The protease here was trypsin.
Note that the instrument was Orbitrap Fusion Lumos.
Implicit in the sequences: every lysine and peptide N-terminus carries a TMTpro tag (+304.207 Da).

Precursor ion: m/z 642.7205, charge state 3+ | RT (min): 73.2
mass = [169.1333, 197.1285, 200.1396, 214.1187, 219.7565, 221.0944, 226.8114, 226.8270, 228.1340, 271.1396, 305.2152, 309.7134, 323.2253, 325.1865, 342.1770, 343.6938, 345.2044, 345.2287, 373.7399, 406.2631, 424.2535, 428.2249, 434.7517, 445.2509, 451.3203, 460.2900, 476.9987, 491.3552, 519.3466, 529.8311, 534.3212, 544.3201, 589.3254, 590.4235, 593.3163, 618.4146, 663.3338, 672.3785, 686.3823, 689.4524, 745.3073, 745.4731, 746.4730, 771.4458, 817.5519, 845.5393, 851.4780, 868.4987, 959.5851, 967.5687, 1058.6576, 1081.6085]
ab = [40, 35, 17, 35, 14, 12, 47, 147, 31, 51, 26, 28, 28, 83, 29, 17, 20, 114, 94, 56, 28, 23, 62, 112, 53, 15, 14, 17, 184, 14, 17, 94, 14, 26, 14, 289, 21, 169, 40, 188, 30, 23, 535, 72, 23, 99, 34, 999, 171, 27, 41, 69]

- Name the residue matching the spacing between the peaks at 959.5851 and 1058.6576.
  They sit 99.0725 apart, and that matches valine (V) (residue mass 99.0684).

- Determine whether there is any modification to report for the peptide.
  No, there is none to report.

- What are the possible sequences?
  TLVAGVNVPVQVGGGVR (0.99)

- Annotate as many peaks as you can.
  445.2509: y5
544.3201: y6
672.3785: y7
771.4458: y8
868.4987: y9
434.7517: y9^2+
967.5687: y10
1081.6085: y11
406.2631: b1
519.3466: b2
618.4146: b3
689.4524: b4
746.4730: b5
845.5393: b6
959.5851: b7
1058.6576: b8
428.2249: y5-NH3
851.4780: y9-NH3
491.3552: a2
590.4235: a3
817.5519: a6
169.1333: int. VP-CO
197.1285: int. VP
200.1396: int. VQ-CO
214.1187: int. VN
228.1340: int. VQ
271.1396: int. GVN
325.1865: int. PVQ
342.1770: int. AGVN
424.2535: int. VPVQ
305.2152: tag ion

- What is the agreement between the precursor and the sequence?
  Computed m/z 642.7200, giving +0.7 ppm error.

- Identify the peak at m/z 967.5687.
  That's y10 at m/z 967.5687, in other words the last 10 residues (VPVQVGGGVR), charge 1+.

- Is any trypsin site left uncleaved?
  Missed cleavages: none.

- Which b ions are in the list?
  b1, b2, b3, b4, b5, b6, b7 and b8.